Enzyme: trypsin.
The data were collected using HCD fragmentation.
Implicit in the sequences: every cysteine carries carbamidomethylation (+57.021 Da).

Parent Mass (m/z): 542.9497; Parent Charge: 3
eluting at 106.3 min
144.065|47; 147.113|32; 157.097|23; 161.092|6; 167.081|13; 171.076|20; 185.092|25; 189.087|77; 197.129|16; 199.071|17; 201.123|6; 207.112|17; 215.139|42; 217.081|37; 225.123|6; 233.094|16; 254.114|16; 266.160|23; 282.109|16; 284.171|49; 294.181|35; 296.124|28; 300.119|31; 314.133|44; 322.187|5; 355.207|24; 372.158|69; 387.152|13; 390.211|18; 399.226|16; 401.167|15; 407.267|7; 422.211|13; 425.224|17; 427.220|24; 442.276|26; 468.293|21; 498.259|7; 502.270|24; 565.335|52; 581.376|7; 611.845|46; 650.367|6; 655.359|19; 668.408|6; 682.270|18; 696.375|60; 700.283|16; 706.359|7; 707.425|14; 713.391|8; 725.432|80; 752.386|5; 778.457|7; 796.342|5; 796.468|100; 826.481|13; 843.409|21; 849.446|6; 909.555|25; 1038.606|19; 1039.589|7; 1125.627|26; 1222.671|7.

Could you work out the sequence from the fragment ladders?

At charge 3+, a precursor m/z of 542.9497 gives a neutral mass of 1625.827 Da.

With water plus a proton (19.018) as the starting point, the y ladder from the C-terminus reads:
y1 147.113: +128.095 = K
y2 284.171: +137.058 = H
y3 355.207: +71.036 = A
y4 468.293: +113.086 = L/I
y5 581.376: +113.083 = L/I
y6 668.408: +87.032 = S
y7 725.432: +57.024 = G
y8 796.468: +71.036 = A
y9 909.555: +113.087 = L/I
y11 1125.627: +216.072 = perhaps D + T, or E + S (order unknown)
y12 1222.671: +97.044 = P
From the last y ion to the intact peptide (MH+): 404.16 = an unassigned stretch

So far the sequence reads (404.16 Da)P(216.072 Da)LAGSLLAHK, with masses in place of the unread parts. Mass does not tell L from I, so L stands for either.

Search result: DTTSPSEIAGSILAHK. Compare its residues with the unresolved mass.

404.16 = DTTS (calculated 404.154)
216.072 = SE (calculated 216.075)
Whole peptide: calculated 1625.826 Da, measured 1625.827.

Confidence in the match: 99%
Fragment matches:
147.113  y1
157.097  internal-SP-CO
167.081  internal-SP-H2O
185.092  internal-SP
189.087  a2
199.071  b2-H2O
201.123  internal-SI
217.081  b2
266.160  y2-H2O
284.171  y2
296.124  internal-PSE-H2O
300.119  b3-H2O
314.133  internal-PSE
322.187  internal-LAH
355.207  y3
387.152  b4-H2O
401.167  internal-SPSE
427.220  internal-PSEI
468.293  y4
498.259  internal-PSEIA
581.376  y5
611.845  y12(2+)
655.359  y13(2+)
668.408  y6
700.283  b7-H2O
707.425  y7-H2O
725.432  y7
778.457  y8-H2O
796.468  y8
909.555  y9
1125.627  y11
1222.671  y12
Probable second peptide in the scan: ELM(ox)MGTIFK (2+, m/z 543.27): y2 294.181, y3 407.267, y5 565.335, y6 696.375, y7 843.409